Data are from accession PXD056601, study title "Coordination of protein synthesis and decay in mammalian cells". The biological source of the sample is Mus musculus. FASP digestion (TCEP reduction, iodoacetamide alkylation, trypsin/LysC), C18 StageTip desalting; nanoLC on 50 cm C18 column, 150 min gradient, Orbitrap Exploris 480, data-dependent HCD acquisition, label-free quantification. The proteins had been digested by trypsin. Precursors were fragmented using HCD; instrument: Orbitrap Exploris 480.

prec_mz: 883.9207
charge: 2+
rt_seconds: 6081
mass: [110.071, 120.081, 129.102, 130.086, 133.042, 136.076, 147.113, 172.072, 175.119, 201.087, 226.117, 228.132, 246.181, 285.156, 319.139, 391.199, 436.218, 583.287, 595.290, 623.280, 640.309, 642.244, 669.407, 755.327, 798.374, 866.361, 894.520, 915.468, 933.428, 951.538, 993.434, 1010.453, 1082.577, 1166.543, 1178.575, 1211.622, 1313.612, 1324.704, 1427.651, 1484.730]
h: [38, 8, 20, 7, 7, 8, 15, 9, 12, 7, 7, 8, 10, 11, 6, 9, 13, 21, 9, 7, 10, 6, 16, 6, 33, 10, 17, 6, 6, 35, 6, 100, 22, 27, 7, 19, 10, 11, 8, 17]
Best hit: EPLNFGVPDGSTGFSSR, probability 90%
Monoisotopic mass: 1765.8271 Da | Mass error: -0.2 ppm | Bonds covered: 6 of 16 | Source protein: Receptor-binding cancer antigen expressed on SiSo cells (Ebag9, Q9D0V7) | Position in protein: 114-130 | Protein's organism: Mus musculus | Residues the ladder does not order: E1-L3, G6-V7, P8-D9, G10-S16
Explained peaks:
mz,ion
175.119,y1
798.374,y8
1010.453,y10
1166.543,y12
1313.612,y13
1427.651,y14
993.434,y10-NH3
436.218,b4-H2O
583.287,b5-H2O
640.309,b6-H2O
228.132,internal-LN
319.139,internal-NFG
120.081,imm(F)